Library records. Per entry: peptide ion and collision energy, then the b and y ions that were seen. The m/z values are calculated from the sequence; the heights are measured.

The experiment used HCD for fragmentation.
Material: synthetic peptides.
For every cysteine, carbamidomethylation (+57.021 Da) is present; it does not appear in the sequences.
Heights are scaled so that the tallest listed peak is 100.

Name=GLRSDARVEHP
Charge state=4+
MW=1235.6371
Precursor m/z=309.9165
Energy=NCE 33
# Peak m/z,Height,Annotation
529.273,100,b5
378.709,41,b7(2+)
492.765,23,b9(2+)
327.214,21,b3
414.246,14,b4
171.113,10,b2
600.310,7,b6
455.723,2,y8(2+)
241.124,2,y4(2+)
374.532,1,b10(3+)

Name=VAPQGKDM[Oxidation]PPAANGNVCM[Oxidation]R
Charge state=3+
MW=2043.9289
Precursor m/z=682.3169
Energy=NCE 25
# Peak m/z,Height,Annotation
937.919,100,y17(2+)
601.774,53,y11(2+)
171.113,38,b2
866.361,30,y7
825.363,23,y15(2+)
937.398,22,y8
752.318,20,y6
482.185,17,y3
843.403,16,b8
889.393,12,y16(2+)
1105.488,10,y10
590.295,8,b12(2+)
581.253,8,y4
695.296,8,y5
675.292,7,y12(2+)
554.776,7,b11(2+)
470.731,6,b9(2+)
469.203,6,y8(2+)
973.438,6,y18(2+)
1008.435,5,y9
433.684,5,y7(2+)
1202.541,4,y11
1108.546,4,b11
647.316,4,b13(2+)
422.205,3,b8(2+)
175.119,3,y1
519.258,3,b10(2+)
553.247,3,y10(2+)
322.154,2,y2
348.152,2,y5(2+)
396.224,2,b4

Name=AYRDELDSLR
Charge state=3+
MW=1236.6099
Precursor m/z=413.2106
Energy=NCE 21
# Peak m/z,Height,Annotation
490.262,100,y4
635.278,52,b5
375.235,40,y3
583.794,28,y9(2+)
502.262,25,y8(2+)
432.198,10,b7(2+)
318.143,10,b5(2+)
603.346,9,y5
374.685,9,b6(2+)
748.362,8,b6
288.203,7,y2
245.635,6,y4(2+)
302.177,4,y5(2+)
175.119,4,y1
506.236,4,b4
863.389,2,b7
253.622,2,b4(2+)
188.121,2,y3(2+)
235.108,2,b2
391.209,2,b3
732.389,1,y6
196.108,1,b3(2+)
475.714,1,b8(2+)
847.416,1,y7

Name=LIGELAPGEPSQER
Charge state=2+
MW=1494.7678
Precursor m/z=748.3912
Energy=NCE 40
# Peak m/z,Height,Annotation
899.422,100,y8
616.305,56,y5
175.119,38,y1
970.459,26,y9
227.175,21,b2
1269.607,17,y12
1083.543,17,y10
413.239,13,b4
284.197,10,b3
802.369,9,y7
745.348,7,y6
450.215,5,y8(2+)
304.162,5,y2
432.220,3,y3

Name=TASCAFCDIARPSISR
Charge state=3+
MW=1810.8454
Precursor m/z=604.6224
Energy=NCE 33
# Peak m/z,Height,Annotation
820.388,100,y14(2+)
696.856,85,y12(2+)
661.338,64,y11(2+)
776.872,36,y13(2+)
173.092,29,b2
450.275,27,y8(2+)
587.803,25,y10(2+)
175.119,14,y1
559.320,11,y5
507.788,7,y9(2+)
855.906,6,y15(2+)
260.124,5,b3
393.733,4,y7(2+)

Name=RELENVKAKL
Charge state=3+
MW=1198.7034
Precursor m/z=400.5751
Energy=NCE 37
# Peak m/z,Height,Annotation
642.321,100,b5
528.278,96,b4
399.235,93,b3
286.151,87,b2
459.329,36,y4
260.197,34,y2
741.389,22,b6
331.234,21,y3
132.102,20,y1
869.484,14,b7
470.764,13,b8(2+)
558.397,10,y5
940.521,3,b8
279.702,2,y5(2+)
801.483,1,y7
672.440,1,y6
401.245,1,y7(2+)
534.812,1,b9(2+)
264.642,1,b4(2+)

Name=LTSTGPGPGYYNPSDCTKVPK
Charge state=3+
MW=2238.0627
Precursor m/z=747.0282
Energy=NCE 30
# Peak m/z,Height,Annotation
244.166,100,y2
890.422,78,y16(2+)
918.933,50,y17(2+)
215.139,43,b2
1031.519,40,y9
516.263,37,y9(2+)
813.385,33,y14(2+)
1012.973,31,y19(2+)
841.896,18,y15(2+)
343.234,17,y3
969.457,16,y18(2+)
1145.562,14,y10
424.221,11,y7(2+)
732.407,10,y6
847.434,9,y7
1308.625,9,y11
934.466,8,y8
573.285,8,y10(2+)
1063.497,7,y20(2+)
147.113,6,y1
460.240,5,b5
654.816,5,y11(2+)
471.329,4,y4
931.452,4,b10
768.389,4,b9
572.377,4,y5
1208.558,3,b12
736.348,3,y12(2+)
764.859,3,y13(2+)
1094.515,2,b11
366.707,2,y6(2+)
403.219,2,b4
1625.763,2,y14
614.314,2,b7
1471.689,1,y12
302.171,1,b3
467.737,1,y8(2+)
1682.784,1,y15
1528.710,1,y13

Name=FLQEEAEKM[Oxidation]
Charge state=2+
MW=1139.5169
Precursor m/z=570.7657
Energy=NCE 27
# Peak m/z,Height,Annotation
880.372,100,y7
752.313,74,y6
261.160,53,b2
623.271,36,y5
294.148,33,y2
440.689,33,y7(2+)
494.228,33,y4
166.053,28,y1
389.218,24,b3
423.191,19,y3
993.456,17,y8
497.232,11,y8(2+)
518.261,8,b4
847.383,8,b7
975.478,6,b8
647.304,5,b5
718.341,3,b6
312.139,2,y5(2+)